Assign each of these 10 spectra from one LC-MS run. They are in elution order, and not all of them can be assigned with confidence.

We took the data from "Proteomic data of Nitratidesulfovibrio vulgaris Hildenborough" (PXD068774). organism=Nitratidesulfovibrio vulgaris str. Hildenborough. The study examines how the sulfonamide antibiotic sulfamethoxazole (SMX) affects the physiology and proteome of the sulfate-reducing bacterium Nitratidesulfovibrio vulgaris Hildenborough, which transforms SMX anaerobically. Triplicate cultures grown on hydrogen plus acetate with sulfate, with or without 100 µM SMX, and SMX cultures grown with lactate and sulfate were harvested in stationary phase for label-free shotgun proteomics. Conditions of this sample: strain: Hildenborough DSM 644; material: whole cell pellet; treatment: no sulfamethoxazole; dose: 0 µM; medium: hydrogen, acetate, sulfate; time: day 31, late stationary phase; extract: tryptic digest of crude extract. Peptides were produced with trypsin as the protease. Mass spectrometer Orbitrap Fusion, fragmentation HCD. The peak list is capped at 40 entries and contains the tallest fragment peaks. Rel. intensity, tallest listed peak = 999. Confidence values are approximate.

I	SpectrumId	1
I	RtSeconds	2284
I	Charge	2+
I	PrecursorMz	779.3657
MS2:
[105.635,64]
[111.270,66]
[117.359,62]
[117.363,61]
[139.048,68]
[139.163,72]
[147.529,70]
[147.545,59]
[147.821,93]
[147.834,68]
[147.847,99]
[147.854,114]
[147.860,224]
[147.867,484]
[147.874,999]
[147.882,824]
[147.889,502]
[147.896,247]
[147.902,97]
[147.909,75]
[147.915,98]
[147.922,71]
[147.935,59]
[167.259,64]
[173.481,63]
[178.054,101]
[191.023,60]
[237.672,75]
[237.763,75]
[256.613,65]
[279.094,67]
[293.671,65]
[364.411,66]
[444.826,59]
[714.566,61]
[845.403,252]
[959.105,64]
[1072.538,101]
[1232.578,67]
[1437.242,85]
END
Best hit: DPIC[+57.0215]VQPDETVER
How sure: strong, 90%
Matched intensity: 7%; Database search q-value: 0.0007; Protein match: CBS domain protein/ACT domain protein (DVU_2774, Q727T0); Stretches of unproven order: D1-I3, V5-Q6, P7-R13
Ion assignments: y7 (845.40) | y9 (1072.54) | y10 (1232.58)

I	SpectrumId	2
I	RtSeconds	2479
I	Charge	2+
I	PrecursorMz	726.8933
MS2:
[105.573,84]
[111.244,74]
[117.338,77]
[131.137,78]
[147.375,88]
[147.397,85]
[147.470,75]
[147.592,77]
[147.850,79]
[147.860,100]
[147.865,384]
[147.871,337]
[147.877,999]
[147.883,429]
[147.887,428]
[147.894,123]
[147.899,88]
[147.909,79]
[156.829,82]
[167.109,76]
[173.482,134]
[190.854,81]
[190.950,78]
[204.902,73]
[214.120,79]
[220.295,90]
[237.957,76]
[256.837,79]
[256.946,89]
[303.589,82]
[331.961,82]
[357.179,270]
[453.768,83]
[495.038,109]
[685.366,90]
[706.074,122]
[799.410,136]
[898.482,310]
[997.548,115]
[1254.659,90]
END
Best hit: VVADAVVNPQDVAR
How sure: strong, 90%
Matched intensity: 12%; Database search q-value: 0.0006; Protein match: Acetate--CoA ligase (acs, Q72E31); Stretches of unproven order: A3-A5, P9-R14
Ion assignments: y6 (685.37) | y7 (799.41) | y8 (898.48) | y9 (997.55) | y12 (1254.66)

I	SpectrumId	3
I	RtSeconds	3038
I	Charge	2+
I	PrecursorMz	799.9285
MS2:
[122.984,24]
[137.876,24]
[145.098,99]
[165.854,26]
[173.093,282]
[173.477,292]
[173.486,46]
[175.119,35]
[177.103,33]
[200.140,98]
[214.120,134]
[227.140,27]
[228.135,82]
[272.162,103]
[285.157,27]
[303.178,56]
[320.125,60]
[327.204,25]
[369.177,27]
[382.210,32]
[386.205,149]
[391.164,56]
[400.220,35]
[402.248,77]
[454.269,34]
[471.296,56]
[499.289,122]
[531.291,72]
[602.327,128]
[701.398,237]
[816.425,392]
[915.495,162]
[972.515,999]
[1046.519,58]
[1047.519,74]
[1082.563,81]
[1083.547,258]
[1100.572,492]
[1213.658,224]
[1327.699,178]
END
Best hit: TAVNLQGVDVAEVQR
How sure: very strong, 99%
Matched intensity: 85%; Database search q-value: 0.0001; Protein match: Selenocysteine-specific elongation factor (selB, Q72ER9); Stretches of unproven order: T1-A2
Ion assignments: a2 (145.10) | b2 (173.09) | y1 (175.12) | int NL-CO (200.14) | int VN (214.12) | int NL (228.14) | b3 (272.16) | int AVN (285.16) | y2 (303.18) | int VNL (327.20) | b4-NH3 (369.18) | b4 (386.21) | y3 (402.25) | a5 (471.30) | b5 (499.29) | y4 (531.29) | y5 (602.33) | y6 (701.40) | y7 (816.43) | y8 (915.50) | y9 (972.52) | y10-H2O (1082.56) | y10-NH3 (1083.55) | y10 (1100.57) | y11 (1213.66) | y12 (1327.70)

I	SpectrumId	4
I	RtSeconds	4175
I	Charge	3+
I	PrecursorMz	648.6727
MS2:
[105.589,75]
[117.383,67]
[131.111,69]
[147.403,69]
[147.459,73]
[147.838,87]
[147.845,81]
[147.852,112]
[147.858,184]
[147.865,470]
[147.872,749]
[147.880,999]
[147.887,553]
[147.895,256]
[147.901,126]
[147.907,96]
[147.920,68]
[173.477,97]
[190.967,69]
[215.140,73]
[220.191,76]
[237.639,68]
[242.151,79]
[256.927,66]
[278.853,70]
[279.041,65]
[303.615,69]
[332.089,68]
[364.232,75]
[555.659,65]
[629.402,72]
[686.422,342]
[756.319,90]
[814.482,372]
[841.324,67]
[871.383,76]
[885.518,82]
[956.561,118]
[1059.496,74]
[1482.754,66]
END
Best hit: LTPIC[+57.0215]GC[+57.0215]SVAAGAGAAAGIVK
How sure: strong, 90%
Matched intensity: 19%; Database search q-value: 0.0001; Protein match: UPF0597 protein DVU_0440 (DVU_0440, Q72EX8); Stretches of unproven order: L1-T2, P3-V9, G12-A13, A15-K21
Ion assignments: b2 (215.14) | y7 (629.40) | y8 (686.42) | y10 (814.48) | b8-H2O (871.38) | y11 (885.52) | y12 (956.56) | b10 (1059.50)

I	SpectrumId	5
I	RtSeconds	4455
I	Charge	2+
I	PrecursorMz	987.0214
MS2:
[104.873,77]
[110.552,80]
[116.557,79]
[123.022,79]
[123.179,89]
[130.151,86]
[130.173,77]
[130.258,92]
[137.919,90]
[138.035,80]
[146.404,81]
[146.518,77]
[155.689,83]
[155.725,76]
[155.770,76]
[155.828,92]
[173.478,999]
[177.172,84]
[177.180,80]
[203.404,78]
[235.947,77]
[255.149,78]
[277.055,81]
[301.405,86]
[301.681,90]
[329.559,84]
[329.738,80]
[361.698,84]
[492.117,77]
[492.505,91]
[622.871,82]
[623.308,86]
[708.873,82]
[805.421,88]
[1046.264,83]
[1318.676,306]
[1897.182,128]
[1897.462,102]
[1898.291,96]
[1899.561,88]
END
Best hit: IVQSNLPDSLTPYADIAR
How sure: weak, 60%
Ion assignments: y7 (805.42) | y12 (1318.68)

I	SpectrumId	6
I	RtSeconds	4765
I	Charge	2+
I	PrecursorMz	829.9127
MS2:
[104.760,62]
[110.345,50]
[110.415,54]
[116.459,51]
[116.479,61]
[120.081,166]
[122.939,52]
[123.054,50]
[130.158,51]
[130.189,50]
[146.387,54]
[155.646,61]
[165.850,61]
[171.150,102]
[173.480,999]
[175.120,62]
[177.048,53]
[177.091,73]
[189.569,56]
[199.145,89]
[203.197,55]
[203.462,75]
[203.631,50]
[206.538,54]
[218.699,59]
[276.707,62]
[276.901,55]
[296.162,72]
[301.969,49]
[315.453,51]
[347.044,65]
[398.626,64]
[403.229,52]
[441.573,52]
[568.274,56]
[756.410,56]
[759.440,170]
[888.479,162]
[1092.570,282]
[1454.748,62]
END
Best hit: VVVDFNNDALYFSR
How sure: weak, 60%
Ion assignments: imm(F) (120.08) | a2 (171.15) | y1 (175.12) | b2 (199.15) | y6 (756.41)

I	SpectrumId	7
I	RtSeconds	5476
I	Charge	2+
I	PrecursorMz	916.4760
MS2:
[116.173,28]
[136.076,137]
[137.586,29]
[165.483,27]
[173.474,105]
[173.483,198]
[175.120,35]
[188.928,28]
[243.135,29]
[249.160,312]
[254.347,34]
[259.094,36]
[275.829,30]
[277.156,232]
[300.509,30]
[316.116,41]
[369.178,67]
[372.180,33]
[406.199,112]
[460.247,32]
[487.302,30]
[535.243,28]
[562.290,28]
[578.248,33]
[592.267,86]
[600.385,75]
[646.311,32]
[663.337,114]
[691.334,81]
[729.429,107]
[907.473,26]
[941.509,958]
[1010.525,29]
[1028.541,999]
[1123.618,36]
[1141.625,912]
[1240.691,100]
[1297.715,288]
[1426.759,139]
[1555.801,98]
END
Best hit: YLEEGVLSPDELAAGLR
How sure: very strong, 99%
Matched intensity: 88%; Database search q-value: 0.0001; Protein match: Elongation factor G (DVU_0881, Q72DP8); Stretches of unproven order: Y1-L2, P9-D10, A13-L16
Ion assignments: imm(Y) (136.08) | y1 (175.12) | int LE (243.14) | a2 (249.16) | int EE (259.09) | b2 (277.16) | int EEG (316.12) | int LEE (372.18) | b3 (406.20) | y5 (487.30) | b4 (535.24) | b5 (592.27) | y6 (600.39) | a6 (663.34) | b6 (691.33) | y7 (729.43) | precursor-H2O(2+) (907.47) | y9 (941.51) | y10-H2O (1010.53) | y10 (1028.54) | y11-H2O (1123.62) | y11 (1141.63) | y12 (1240.69) | y13 (1297.72) | y14 (1426.76) | y15 (1555.80)

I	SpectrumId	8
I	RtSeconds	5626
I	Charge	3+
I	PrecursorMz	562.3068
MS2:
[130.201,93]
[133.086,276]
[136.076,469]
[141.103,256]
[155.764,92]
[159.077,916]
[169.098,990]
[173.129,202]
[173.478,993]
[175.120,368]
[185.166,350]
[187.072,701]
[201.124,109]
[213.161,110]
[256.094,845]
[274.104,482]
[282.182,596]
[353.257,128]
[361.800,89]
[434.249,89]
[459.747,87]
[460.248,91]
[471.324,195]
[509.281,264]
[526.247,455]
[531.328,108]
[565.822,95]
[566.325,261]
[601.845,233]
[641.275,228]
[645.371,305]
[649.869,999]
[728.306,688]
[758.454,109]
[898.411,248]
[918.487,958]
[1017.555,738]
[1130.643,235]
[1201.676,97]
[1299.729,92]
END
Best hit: DASLPAIVC[+57.0215]INKLDR
How sure: very strong, 99%
Matched intensity: 68%; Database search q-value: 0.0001; Protein match: Elongation factor G (DVU_0881, Q72DP8); Stretches of unproven order: D1-A2, K12-D14
Ion assignments: int PA-CO (141.10) | a2 (159.08) | int PA (169.10) | int SL-CO (173.13) | y1 (175.12) | int IV-CO (185.17) | b2 (187.07) | int SL (201.12) | int IV (213.16) | b3-H2O (256.09) | b3 (274.10) | int LPA (282.18) | y7(2+) (459.75) | y7(2+) M+1 (460.25) | y8(2+) (509.28) | y4 (531.33) | y9(2+) (565.82) | y5 (645.37) | y11(2+) (649.87) | y6 (758.45) | y7 (918.49) | y8 (1017.56) | y9 (1130.64) | y10 (1201.68)

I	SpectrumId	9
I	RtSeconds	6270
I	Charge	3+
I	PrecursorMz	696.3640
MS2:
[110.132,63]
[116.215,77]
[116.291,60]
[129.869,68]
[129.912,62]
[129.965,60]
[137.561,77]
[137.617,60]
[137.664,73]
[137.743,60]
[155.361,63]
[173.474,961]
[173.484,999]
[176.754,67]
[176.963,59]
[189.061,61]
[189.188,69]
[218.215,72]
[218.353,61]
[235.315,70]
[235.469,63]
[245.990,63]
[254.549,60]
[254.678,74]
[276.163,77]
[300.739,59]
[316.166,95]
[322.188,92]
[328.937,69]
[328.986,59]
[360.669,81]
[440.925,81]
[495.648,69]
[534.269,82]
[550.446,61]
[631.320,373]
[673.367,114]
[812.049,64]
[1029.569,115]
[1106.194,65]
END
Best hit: VPLYLLDTNIAENPPDFR
How sure: weak, 60%
Ion assignments: y5(2+) (316.17) | y2 (322.19) | y4 (534.27) | y5 (631.32) | b9 (1029.57)

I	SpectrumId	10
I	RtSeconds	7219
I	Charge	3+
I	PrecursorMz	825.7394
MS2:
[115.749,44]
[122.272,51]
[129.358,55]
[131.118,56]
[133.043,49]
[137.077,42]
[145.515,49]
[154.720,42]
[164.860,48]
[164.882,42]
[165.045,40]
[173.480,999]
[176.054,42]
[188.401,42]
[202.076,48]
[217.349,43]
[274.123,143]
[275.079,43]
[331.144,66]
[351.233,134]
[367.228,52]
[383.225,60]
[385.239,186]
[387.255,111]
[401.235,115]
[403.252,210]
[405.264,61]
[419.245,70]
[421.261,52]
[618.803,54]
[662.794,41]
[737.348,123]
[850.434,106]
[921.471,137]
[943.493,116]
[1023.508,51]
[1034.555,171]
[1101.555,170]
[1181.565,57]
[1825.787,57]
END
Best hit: IC[+57.0215]GVC[+57.0215]PTAHSTASVLALDEAFGAK
How sure: strong, 90%
Matched intensity: 30%; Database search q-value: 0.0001; Protein match: Periplasmic [NiFe] hydrogenase large subunit (hysA, Q72AS3); Stretches of unproven order: P6-V14, D18-K24
Ion assignments: imm(C(cam)) (133.04) | b2 (274.12) | b3 (331.14) | b13-H2O(2+) (662.79) | y7 (737.35) | y8 (850.43) | y9 (921.47) | y19(2+) (943.49) | y20(2+) (1023.51) | y10 (1034.56) | y22(2+) (1101.56) | y23(2+) (1181.57)